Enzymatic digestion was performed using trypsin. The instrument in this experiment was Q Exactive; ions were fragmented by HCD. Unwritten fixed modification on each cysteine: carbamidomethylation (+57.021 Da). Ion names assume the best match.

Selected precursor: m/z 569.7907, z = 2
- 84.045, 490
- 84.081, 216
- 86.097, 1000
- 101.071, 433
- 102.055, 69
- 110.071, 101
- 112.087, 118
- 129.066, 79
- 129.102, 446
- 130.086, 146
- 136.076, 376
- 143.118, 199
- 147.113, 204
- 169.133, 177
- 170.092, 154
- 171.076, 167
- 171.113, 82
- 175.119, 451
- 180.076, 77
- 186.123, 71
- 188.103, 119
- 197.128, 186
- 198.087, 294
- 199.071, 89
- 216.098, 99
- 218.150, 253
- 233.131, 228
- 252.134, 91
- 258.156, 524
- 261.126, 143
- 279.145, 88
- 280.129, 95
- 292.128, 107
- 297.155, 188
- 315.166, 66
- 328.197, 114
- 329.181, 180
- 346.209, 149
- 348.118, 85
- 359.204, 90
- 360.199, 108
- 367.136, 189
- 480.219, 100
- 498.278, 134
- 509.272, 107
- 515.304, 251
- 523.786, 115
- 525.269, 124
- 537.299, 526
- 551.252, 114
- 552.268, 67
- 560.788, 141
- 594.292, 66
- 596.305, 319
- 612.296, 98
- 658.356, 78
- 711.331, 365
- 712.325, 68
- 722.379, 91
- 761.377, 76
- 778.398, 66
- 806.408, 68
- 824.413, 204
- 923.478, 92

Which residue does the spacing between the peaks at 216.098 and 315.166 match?
The two peaks differ by 99.068; this matches valine (V), residue mass 99.068.

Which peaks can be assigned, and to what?
86.097 imm. L/I, 84.045 imm. Q-NH3, 129.102 y1-H2O, 101.071 a1, 136.076 imm. Y, 711.331 y6, 596.305 y5, 198.087 b2-H2O, 218.150 y2, 84.081 imm. K-NH3, 147.113 y1, 824.413 y7, 297.155 b3-H2O, 329.181 y3-NH3, 346.209 y3, 130.086 y1-NH3, 560.788 parent-H2O(2+), 525.269 b5-H2O, 188.103 a2, 328.197 y3-H2O, 509.272 y4, 292.128 internal YQ, 216.098 b2, 612.296 b6-H2O, 923.478 y8, 199.071 b2-NH3, 806.408 y7-H2O, 315.166 b3

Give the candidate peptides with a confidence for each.
QSVLDSYQAK (near certain, 99%)

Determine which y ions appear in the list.
y1, y2, y3, y4, y5, y6, y7 and y8.